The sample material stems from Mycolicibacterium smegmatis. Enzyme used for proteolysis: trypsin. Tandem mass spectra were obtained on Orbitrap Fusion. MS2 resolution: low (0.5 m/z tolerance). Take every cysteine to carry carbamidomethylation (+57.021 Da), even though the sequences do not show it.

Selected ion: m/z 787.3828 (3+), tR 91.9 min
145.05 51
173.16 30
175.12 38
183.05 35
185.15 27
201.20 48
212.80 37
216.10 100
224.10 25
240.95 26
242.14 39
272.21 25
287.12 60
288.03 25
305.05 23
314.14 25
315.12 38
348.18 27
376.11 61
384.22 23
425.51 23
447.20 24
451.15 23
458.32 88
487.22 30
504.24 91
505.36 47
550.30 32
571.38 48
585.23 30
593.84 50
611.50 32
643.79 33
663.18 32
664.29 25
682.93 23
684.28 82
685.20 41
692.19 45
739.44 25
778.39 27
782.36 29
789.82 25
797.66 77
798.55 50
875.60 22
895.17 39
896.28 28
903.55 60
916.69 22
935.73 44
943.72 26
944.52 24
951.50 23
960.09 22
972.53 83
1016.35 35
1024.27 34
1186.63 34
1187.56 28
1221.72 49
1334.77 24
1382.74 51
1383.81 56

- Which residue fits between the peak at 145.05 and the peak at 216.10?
  With a residue mass of 71.04, alanine (A) matches the gap of 71.05.

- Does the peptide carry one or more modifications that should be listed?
  No modification to report.

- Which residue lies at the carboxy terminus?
  R, that is, arginine.

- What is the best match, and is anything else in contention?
  SGAVCPGSFDPVTLGHIDVFER
Match probability: 0.99
Also possible: n/a

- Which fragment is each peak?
  - 145.05: b2
- 175.12: y1
- 216.10: b3
- 315.12: b4
- 447.20: a5
- 451.15: y3
- 458.32: y7(2+)
- 487.22: y8(2+)
- 550.30: y4
- 593.84: y10(2+)
- 643.79: y11(2+)
- 682.93: y18(3+) or y12-H2O(2+)
- 692.19: y12(2+)
- 739.44: y20(3+)
- 778.39: y6
- 895.17: y16(2+)
- 943.72: y17(2+)
- 972.53: y8
- 1186.63: y10
- 1187.56: y10+i
- 1382.74: y12